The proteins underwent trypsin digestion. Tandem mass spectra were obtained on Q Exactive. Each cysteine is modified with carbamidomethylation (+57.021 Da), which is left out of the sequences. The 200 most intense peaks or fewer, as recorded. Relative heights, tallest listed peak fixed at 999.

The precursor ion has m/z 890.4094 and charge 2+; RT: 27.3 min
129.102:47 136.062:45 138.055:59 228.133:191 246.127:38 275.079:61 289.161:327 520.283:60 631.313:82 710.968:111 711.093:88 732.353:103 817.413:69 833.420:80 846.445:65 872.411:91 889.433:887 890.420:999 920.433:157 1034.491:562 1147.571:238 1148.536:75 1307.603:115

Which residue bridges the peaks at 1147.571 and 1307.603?
The residue mass of cysteine (C) with carbamidomethylation is 160.031, which matches the gap of 160.032.

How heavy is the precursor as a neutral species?
By the relation M = (m/z − 1.00728) × 2, M is 1778.804 Da.

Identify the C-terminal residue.
That is arginine (R).

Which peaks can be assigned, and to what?
b2 = 228.133 | NC internal = 275.079 | y2 = 289.161 | y6 = 631.313 | y7 = 732.353 | y8 = 833.420 | y9 = 920.433 | y10 = 1034.491 | y11 = 1147.571 | y12 = 1307.603

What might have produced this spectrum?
{"INMNCINSTTGAVDNR": 0.99}

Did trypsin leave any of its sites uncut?
No missed cleavages.

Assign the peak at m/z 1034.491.
Peak at m/z 1034.491, assigned y10: the last 10 residues (NSTTGAVDNR), charge 1+.